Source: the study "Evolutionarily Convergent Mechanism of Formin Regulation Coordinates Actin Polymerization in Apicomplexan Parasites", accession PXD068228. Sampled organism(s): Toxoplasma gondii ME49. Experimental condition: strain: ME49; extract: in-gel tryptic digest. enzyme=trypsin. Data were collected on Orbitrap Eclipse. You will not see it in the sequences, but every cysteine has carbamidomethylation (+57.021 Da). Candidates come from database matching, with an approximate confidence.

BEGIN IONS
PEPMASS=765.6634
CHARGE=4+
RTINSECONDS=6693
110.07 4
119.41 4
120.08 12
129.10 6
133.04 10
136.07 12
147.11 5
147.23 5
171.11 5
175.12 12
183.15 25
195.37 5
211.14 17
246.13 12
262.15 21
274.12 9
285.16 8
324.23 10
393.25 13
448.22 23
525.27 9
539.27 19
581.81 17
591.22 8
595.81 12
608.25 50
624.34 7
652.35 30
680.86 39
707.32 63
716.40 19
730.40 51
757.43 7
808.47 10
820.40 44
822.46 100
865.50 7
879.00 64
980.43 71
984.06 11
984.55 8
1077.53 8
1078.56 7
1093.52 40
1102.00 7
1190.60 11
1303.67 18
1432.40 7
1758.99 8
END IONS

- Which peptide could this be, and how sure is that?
  1. GNLLYNHQHIIGVALLPILCLVCGESR (confidence 99%)

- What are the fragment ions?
  imm. H: 110.07
imm. C(cam): 133.04
imm. Y: 136.07
y1: 175.12
int LP-CO: 183.15
int LP: 211.14
int LC-CO: 246.13
y2: 262.15
int LC: 274.12
b3: 285.16
int LLP: 324.23
y4: 448.22
b9^2+: 539.27
y5-NH3: 591.22
b10^2+: 595.81
y5: 608.25
b11^2+: 652.35
b12^2+: 680.86
y6: 707.32
b13^2+: 730.40
y7: 820.40
b15^2+: 822.46
b16^2+: 879.00
y8: 980.43
b18^2+: 984.06
b9: 1077.53
y9: 1093.52
b10: 1190.60

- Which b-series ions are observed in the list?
  b3, b9, b10, b11, b12, b13, b15, b16 and b18.